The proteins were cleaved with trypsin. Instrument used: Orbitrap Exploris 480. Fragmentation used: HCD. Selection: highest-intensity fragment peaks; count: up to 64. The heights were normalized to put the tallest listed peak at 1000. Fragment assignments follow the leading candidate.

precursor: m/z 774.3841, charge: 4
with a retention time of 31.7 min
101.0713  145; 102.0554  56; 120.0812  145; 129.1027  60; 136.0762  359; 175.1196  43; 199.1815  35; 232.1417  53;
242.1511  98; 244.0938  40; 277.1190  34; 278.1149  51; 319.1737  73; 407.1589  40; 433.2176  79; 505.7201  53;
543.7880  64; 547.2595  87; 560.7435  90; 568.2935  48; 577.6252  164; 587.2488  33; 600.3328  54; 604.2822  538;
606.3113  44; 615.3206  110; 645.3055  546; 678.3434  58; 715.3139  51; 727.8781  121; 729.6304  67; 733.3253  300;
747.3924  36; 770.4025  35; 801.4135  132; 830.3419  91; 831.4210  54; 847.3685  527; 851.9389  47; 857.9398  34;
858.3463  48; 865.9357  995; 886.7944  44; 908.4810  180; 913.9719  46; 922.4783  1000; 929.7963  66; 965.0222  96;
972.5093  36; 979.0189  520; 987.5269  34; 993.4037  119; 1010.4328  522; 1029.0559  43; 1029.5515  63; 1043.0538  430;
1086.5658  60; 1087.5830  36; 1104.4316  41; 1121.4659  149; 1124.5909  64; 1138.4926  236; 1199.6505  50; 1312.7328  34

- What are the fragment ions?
  y1+ 175.12 | y2+ 232.14 | y3+ 319.17 | y4+ 433.22 | y5+ 547.26 | y6+ 604.28 | y7+ 733.33 | y8+ 847.37 | y9+ 1010.43 | y9++ 505.72 | y10+ 1138.49 | b5+ 645.31 | b11++ 678.34 | b12++ 727.88 | b13++ 801.41 | b14++ 865.94 | b14+++ 577.63 | b15++ 922.48 | b15+++ 615.32 | b16++ 979.02 | b17++ 1043.05 | b18++ 1124.59 | y7-H2O+ 715.31 | y8-NH3+ 830.34 | y9-NH3+ 993.40 | y10-NH3+ 1121.47 | y10-H2O++ 560.74 | b15-NH3++ 913.97 | int LQ 242.15 | int NE 244.09 | int FE 277.12 | int YN 278.11 | int YNE 407.16 | imm. Q 101.07 | imm. E 102.06 | imm. F 120.08 | imm. Y 136.08

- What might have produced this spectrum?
  MLREDPKRAEEVFELLQYNEGNNSGR
Reliability: almost certain
Close rivals: none found

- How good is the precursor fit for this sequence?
  Error +4.4 ppm vs. calculated m/z 774.3807.

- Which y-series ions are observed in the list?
  y1, y2, y3, y4, y5, y6, y7, y8, y9 and y10.

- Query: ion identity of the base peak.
  The peak at m/z 922.4783 is assigned to b15++, which represents the first 15 residues (MLREDPKRAEEVFEL), charge 2+.